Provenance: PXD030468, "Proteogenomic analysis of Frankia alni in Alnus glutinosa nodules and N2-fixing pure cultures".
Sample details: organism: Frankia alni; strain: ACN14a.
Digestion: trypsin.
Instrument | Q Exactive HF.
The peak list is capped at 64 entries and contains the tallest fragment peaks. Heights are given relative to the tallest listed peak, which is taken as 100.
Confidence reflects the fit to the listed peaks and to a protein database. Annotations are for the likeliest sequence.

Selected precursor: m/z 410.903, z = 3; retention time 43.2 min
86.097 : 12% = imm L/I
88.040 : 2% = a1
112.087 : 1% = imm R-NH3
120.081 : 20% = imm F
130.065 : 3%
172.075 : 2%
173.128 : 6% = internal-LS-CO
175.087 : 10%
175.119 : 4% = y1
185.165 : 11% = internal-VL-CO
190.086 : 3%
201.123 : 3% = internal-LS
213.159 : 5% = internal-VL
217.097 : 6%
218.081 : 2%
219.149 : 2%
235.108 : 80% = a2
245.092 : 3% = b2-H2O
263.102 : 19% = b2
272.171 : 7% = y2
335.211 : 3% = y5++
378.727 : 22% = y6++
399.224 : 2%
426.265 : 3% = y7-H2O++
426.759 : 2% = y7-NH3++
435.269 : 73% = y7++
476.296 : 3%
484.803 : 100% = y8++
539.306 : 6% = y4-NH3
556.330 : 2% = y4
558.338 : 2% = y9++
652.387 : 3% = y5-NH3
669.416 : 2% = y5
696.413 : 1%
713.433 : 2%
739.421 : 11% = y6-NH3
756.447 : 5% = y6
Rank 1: DFVLSIQRPR (uncertain); alternatively DFVLSLQRPR (uncertain)
The sequence fits with Ile and with Leu.
Measured neutral mass: 1229.687 Da